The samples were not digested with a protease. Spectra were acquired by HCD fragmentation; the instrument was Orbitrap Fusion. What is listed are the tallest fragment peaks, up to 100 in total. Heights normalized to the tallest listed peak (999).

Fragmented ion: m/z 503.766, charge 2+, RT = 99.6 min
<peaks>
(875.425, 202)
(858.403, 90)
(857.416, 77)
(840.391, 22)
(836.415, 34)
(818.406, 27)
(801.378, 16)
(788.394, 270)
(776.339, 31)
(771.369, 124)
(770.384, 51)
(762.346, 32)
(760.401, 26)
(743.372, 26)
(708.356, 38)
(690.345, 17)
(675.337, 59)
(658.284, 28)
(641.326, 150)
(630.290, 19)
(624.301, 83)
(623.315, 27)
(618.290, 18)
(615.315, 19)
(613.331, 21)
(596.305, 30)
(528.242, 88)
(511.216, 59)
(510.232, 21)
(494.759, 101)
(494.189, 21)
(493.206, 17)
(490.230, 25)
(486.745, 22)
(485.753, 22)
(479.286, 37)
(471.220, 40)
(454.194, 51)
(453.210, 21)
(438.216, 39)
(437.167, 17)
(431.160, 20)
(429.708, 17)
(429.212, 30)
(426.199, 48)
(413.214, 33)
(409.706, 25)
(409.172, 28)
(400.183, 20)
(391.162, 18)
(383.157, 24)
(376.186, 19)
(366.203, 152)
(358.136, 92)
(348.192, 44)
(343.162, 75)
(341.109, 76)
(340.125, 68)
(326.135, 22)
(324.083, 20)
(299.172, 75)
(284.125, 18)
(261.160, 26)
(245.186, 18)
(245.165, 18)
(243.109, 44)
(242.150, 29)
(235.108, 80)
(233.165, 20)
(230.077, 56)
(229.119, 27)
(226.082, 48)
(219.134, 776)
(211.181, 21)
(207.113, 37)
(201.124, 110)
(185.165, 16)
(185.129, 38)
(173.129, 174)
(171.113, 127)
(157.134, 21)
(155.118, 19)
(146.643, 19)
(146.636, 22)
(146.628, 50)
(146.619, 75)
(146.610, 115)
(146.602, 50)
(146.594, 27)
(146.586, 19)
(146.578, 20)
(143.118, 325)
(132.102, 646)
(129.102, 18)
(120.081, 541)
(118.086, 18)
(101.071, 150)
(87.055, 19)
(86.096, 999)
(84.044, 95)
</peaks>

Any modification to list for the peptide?
No modifications to list.

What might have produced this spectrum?
GLQNDLFSL (0.99)

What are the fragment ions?
| m/z | ion |
|---|---|
| 86.096 | L/I immonium |
| 219.134 | y2 |
| 132.102 | y1 |
| 120.081 | F immonium |
| 143.118 | a2 |
| 788.394 | b7 |
| 875.425 | b8 |
| 366.203 | y3 |
| 101.071 | Q immonium |
| 641.326 | b6 |
| 171.113 | b2 |
| 771.369 | b7-NH3 |
| 201.124 | y2-H2O |
| 494.759 | precursor-H2O(2+) |
| 84.044 | Q-NH3 immonium |
| 358.136 | int QND |
| 858.403 | b8-NH3 |
| 528.242 | b5 |
| 624.301 | b6-NH3 |
| 235.108 | int FS |
| 857.416 | b8-H2O |
| 299.172 | b3 |
| 343.162 | int NDL |
| 511.216 | b5-NH3 |
| 230.077 | int ND |
| 770.384 | b7-H2O |
| 348.192 | y3-H2O |
| 243.109 | int QN |
| 471.220 | int LQND |
| 708.356 | y6 |
| 207.113 | int FS-CO |
| 479.286 | y4 |
| 836.415 | y7 |
| 413.214 | b4 |
| 242.150 | int LQ |
| 229.119 | int DL |
| 818.406 | y7-H2O |
| 623.315 | b6-H2O |
| 760.401 | a7 |
| 261.160 | int LF |
| 490.230 | int NDLF |
| 510.232 | b5-H2O |
| 613.331 | a6 |
| 233.165 | int LF-CO |
| 87.055 | N immonium |
| 376.186 | int DLF |
| 690.345 | y6-H2O |

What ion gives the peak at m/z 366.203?
The m/z 366.203 peak is y3, meaning the last 3 residues (FSL), charge 1+.

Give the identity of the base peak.
m/z 86.096 is due to L/I immonium, that is, the immonium ion of leucine or isoleucine.

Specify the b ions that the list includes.
b2, b3, b4, b5, b6, b7 and b8.

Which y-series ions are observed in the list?
y1, y2, y3, y4, y6 and y7.